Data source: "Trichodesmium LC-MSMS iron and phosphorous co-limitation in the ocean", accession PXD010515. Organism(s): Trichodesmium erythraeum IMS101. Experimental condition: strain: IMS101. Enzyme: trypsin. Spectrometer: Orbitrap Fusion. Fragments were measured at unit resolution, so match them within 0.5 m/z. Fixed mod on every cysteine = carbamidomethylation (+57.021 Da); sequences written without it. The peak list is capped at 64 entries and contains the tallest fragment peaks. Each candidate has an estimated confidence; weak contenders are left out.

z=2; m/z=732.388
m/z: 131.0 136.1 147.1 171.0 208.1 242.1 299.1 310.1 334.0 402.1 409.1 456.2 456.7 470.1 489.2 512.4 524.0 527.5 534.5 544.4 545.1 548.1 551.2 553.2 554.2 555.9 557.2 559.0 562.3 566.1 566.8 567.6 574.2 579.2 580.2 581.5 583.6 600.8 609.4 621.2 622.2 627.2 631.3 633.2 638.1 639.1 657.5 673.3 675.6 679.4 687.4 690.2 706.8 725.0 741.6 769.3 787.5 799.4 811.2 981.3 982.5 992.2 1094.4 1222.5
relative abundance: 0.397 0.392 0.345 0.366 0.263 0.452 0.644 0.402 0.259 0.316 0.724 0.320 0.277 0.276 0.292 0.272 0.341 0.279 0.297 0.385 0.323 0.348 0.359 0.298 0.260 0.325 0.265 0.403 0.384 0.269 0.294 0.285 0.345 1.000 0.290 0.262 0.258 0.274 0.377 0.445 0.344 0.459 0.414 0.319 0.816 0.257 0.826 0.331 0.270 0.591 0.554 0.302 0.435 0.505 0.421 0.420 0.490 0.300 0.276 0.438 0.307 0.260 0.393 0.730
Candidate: IQGAICNQGIVYK
Conf.: 99%
Molecular formula: C64H106N18O19S
Monoisotopic mass: 1462.7602 Da
Intensity explained: 25%
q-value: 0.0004
Protein's organism: Trichodesmium erythraeum
Observed mass: 1462.761 Da
Residues the ladder does not order: I1-Q2, C6-Q8, G9-I10
Assignments:
579.2 y5
1222.5 y11
409.1 y3
299.1 b3
242.1 b2
981.3 y8
310.1 y2
1094.4 y9
136.1 Y immonium
147.1 y1
982.5 y8 13C
580.2 y5 13C